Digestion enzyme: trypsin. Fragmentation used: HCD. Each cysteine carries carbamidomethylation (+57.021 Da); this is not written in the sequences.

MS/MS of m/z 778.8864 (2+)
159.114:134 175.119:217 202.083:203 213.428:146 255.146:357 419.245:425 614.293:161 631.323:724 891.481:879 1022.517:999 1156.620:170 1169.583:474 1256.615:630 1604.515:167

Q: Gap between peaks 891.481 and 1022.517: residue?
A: Measured gap 131.036 versus residue mass 131.040: a match to methionine (M).

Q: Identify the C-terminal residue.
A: R, that is, arginine.

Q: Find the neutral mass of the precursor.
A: First m/z − 1.00728, then × 2: 1555.758 Da.

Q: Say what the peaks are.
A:
175.119  y1+
419.245  y3+
631.323  y5+
891.481  y7+
1022.517  y8+
1169.583  y9+
1256.615  y10+
202.083  b3+
614.293  y5-NH3+

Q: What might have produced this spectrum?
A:
1. GGSVSFMIFPDMLR: firm

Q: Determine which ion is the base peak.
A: The identity of the m/z 1022.517 peak is y8+: the last 8 residues (MIFPDMLR), charge 1+.

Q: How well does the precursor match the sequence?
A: The calculated m/z equals 778.8836; accordingly, the error equals +3.6 ppm.